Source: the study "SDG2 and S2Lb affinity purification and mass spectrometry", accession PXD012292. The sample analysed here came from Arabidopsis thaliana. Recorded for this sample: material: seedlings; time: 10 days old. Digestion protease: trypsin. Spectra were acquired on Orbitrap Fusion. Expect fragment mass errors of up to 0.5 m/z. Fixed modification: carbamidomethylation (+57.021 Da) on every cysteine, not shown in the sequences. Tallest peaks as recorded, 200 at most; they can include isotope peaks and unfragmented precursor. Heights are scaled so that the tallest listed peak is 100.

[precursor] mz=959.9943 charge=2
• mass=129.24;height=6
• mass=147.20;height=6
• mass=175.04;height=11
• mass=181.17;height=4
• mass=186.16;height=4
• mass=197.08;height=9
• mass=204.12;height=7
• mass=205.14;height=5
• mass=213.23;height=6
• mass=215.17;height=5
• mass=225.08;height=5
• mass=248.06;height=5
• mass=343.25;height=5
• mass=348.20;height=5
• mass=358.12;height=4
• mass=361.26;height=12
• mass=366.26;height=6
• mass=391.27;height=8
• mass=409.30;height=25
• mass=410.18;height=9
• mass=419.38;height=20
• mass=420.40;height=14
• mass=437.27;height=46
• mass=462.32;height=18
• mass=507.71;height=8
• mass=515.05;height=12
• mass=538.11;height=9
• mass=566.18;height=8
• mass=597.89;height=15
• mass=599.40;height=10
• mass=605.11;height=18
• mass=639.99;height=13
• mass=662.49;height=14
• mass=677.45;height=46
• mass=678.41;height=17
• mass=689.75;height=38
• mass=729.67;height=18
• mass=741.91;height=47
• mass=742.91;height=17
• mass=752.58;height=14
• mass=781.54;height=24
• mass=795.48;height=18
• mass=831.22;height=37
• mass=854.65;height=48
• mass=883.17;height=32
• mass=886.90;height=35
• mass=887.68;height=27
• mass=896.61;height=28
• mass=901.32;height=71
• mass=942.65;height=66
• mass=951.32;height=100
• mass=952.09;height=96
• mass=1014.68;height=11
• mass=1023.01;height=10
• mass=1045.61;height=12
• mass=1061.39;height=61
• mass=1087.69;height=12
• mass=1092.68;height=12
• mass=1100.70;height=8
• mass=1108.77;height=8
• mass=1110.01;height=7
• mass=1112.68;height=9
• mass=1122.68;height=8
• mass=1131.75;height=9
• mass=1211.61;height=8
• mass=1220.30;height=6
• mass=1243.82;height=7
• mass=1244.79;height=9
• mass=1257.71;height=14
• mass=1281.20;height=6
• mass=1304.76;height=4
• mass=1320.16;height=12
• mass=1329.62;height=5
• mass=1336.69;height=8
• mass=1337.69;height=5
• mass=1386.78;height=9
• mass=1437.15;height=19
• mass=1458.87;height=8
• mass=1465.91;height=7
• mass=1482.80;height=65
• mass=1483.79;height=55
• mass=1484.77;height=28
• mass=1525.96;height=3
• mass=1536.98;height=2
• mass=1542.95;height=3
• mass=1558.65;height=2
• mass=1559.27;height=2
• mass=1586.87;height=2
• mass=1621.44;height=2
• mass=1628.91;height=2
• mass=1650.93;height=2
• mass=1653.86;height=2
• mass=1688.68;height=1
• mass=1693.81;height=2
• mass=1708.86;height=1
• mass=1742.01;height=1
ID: VISHPQGLAQCEHTLTK - confident
Modified residues: only the fixed ones
Intensity explained: 34%
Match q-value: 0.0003
Precursor neutral mass: 1917.974 Da
Assigned peaks: 147.20 (y1), 248.06 (y2), 361.26 (y3), 462.32 (y4), 599.40 (y5), 1087.69 (y9), 1257.71 (y11), 1482.80 (y13), 741.91 (y13^2), 213.23 (b2), 437.27 (b4), 662.49 (b6), 729.67 (b13^2), 1558.65 (b14), 886.90 (b16^2), 129.24 (y1-H2O), 343.25 (y3-H2O), 1465.91 (y13-NH3), 1688.68 (y15-H2O), 419.38 (b4-H2O), 1014.68 (b10-NH3), 1653.86 (b15-H2O), 409.30 (a4), 951.32 (parent-H2O^2), 1483.79 (y13 iso1)